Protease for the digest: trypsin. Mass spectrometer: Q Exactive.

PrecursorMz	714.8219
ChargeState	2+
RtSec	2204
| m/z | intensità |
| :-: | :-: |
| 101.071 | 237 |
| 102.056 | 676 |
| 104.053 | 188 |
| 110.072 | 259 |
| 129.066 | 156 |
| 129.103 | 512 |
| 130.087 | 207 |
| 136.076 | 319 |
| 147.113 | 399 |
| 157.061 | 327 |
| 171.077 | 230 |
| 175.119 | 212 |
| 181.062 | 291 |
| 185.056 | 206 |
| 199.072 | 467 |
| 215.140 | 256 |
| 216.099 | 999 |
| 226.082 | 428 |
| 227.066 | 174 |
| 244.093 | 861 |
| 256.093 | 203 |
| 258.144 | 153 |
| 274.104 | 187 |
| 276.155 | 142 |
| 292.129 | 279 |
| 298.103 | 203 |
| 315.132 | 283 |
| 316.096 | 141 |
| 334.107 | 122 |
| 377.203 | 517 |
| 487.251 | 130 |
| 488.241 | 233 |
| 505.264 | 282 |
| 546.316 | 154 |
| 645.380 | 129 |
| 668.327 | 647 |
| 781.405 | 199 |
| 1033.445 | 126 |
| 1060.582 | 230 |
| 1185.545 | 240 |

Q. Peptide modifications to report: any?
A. Negative.

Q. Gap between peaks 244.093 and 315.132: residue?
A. The gap is 71.039, which matches alanine (A), residue mass 71.037.

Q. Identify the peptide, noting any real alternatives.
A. NEADSMIYQTEK, probability 99%

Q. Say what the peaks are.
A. 101.071: Imm-Q, 102.056: Imm-E, 104.053: Imm-M, 129.103: y1-H2O, 130.087: y1-NH3, 136.076: Imm-Y, 147.113: y1, 216.099: a2, 226.082: b2-H2O, 227.066: b2-NH3, 244.093: b2, 256.093: ADS-H2O internal, 258.144: y2-H2O, 274.104: ADS internal, 276.155: y2, 292.129: YQ internal, 298.103: b3-NH3, 315.132: b3, 316.096: DSM-H2O internal, 334.107: DSM internal, 377.203: y3, 487.251: y4-H2O, 488.241: y4-NH3, 505.264: y4, 668.327: y5, 781.405: y6, 1185.545: y10

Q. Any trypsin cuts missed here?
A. Count: 0.